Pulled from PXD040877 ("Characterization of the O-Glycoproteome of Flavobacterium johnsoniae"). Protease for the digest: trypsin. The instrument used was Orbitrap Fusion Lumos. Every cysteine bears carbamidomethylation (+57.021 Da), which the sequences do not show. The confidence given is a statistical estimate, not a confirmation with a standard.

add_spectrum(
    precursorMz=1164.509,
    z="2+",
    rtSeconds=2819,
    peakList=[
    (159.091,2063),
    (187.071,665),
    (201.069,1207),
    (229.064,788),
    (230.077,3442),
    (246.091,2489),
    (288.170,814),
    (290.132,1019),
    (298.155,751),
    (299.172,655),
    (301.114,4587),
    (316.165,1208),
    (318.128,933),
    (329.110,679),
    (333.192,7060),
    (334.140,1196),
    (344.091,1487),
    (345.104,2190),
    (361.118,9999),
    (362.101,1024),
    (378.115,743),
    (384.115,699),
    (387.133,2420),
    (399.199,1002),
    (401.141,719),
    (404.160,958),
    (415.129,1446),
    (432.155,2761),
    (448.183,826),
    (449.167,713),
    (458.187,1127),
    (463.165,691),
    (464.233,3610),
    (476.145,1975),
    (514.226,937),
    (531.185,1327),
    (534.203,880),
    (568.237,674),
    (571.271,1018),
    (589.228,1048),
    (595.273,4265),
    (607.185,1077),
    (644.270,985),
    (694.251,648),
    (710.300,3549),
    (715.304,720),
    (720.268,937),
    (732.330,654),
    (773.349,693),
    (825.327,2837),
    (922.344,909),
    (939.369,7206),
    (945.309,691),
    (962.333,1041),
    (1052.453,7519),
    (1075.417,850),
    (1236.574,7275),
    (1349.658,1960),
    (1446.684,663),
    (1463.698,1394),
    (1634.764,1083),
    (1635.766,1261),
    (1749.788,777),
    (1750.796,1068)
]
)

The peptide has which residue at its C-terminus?
It is lysine (K).

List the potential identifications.
MNDAFDGNNLALLNDDMMWK (near certain)

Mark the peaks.
333.192: y2, 464.233: y3, 595.273: y4, 710.300: y5, 825.327: y6, 939.369: y7, 1052.453: y8, 1236.574: y10, 1349.658: y11, 1463.698: y12, 1634.764: y14, 1749.788: y15, 246.091: b2, 361.118: b3, 432.155: b4, 694.251: b6, 316.165: y2-NH3, 922.344: y7-NH3, 1446.684: y12-NH3, 229.064: b2-NH3, 344.091: b3-NH3, 415.129: b4-NH3, 962.333: b9-NH3, 1075.417: b10-NH3, 404.160: a4, 187.071: int(DA), 230.077: int(ND), 290.132: int(MW-CO), 299.172: int(NLA), 301.114: int(NDA), 318.128: int(MW), 334.140: int(DAF), 345.104: int(NDD), 362.101: int(DDM), 378.115: int(DMM), 399.199: int(GNNL), 401.141: int(DGNN), 448.183: int(NDAF), 449.167: int(MMW), 458.187: int(LNDD), 476.145: int(NDDM), 159.091: Imm-W, 1635.766: y14 iso1, 1750.796: y15 iso1

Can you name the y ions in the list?
y2, y3, y4, y5, y6, y7, y8, y10, y11, y12, y14 and y15.

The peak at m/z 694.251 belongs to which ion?
The peak at m/z 694.251 comes from b6, that is, the first 6 residues (MNDAFD), charge 1+.

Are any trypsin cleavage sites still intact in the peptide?
Count: 0.

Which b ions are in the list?
b2, b3, b4 and b6.